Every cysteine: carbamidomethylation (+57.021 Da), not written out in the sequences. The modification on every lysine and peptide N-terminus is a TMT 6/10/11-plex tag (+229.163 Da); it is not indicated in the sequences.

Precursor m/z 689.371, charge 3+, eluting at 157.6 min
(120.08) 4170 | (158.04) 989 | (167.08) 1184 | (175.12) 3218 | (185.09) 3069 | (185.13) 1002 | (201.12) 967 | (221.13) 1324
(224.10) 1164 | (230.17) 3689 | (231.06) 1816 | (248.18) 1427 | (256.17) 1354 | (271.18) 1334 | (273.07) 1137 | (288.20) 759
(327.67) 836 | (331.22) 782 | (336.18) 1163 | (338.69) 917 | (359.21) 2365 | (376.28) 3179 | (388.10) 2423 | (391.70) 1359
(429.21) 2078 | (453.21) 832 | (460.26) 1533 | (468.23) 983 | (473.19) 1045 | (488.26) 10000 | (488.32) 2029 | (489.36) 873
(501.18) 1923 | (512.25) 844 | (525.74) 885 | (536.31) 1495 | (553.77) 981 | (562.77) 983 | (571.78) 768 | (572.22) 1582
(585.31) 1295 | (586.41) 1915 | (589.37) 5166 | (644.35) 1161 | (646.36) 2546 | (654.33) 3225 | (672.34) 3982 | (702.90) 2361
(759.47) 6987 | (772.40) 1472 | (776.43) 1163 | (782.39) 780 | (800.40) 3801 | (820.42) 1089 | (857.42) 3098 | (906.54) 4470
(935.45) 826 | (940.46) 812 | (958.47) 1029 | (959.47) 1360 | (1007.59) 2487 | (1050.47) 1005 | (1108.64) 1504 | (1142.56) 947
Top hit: Q[+0.9840]EPSQGTTTFAVTSILR
ID confidence: secure
Modified residues: deamidation on Q1; Molecular formula: C87[13C]4H149N22[15N]O31; Calculated mass: 2065.0894 Da; Bonds covered: 14 of 16; Source protein: Immunoglobulin heavy constant alpha 1 (IGHA1, P01876); Position in protein: 283-299
Fragment matches: 120.08 (imm F); 167.08 (int(PS-H2O)); 175.12 (y(1)); 185.09 (int(PS)); 201.12 (int(VT)); 230.17 (tag ion); 271.18 (y(2)-NH3); 288.20 (y(2)); 331.22 (a(1)); 359.21 (b(1)); 460.26 (a(2)); 488.26 (b(2)); 488.32 (y(4)); 585.31 (b(3)); 589.37 (y(5)); 644.35 (a(4)); 654.33 (b(4)-H2O); 672.34 (b(4)); 759.47 (y(7)); 772.40 (a(5)); 782.39 (b(5)-H2O); 800.40 (b(5)); 857.42 (b(6)); 906.54 (y(8)); 940.46 (b(7)-H2O); 958.47 (b(7)); 1007.59 (y(9)); 1108.64 (y(10)); 1142.56 (b(9)-H2O)

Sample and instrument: The sample was obtained from Homo sapiens. Recorded for this sample: material: lung tissue; clinical group: never-smoker lung adenocarcinoma without EGFR or ALK alteration; extract: tryptic peptides, high-pH reversed-phase fraction, global proteome; fraction: 10. Peptides were produced with trypsin as the protease. Instrument and fragmentation method: Q Exactive, HCD.